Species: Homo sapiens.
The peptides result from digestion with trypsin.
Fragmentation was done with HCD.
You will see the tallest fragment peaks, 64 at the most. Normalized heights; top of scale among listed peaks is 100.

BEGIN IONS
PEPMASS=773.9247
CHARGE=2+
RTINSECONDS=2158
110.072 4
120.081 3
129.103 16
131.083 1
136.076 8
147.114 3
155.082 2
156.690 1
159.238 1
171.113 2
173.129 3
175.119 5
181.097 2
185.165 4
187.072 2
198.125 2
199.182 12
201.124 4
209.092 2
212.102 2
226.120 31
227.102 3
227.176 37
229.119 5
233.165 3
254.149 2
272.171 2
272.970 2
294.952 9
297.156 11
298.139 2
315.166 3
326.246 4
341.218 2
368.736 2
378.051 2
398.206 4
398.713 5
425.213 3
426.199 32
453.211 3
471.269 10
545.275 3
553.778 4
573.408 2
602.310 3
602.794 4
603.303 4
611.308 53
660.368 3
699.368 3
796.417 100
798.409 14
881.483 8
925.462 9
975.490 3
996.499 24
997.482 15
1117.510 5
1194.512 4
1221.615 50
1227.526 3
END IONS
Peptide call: LLVPQAQ[+0.9840]PPMPAQR 99%
Theoretical neutral mass: 1545.8337 Da | Intensity explained: 70% | Source protein: SWI/SNF-related matrix-associated actin-dependent regulator of chromatin subfamily D member 2 (SMARCD2, Q92925) | Protein positions: 119-132 | Precursor neutral mass: 1545.835 Da | Order not shown by the fragments: P4-Q5, P11-Q13
Ion assignments: 175.119: y1; 198.125: int. PQ-CO; 199.182: a2; 226.120: int. PQ; 227.102: int. Q[+0.9840]P; 227.176: b2; 297.156: int. PQA; 298.139: int. AQ[+0.9840]P; 326.246: b3; 398.713: y7(2+); 426.199: int. PQAQ[+0.9840]; 471.269: y4; 602.310: y5; 602.794: y11-NH3(2+); 611.308: y11(2+); 699.368: y6; 796.417: y7; 925.462: y8; 996.499: y9; 1221.615: y11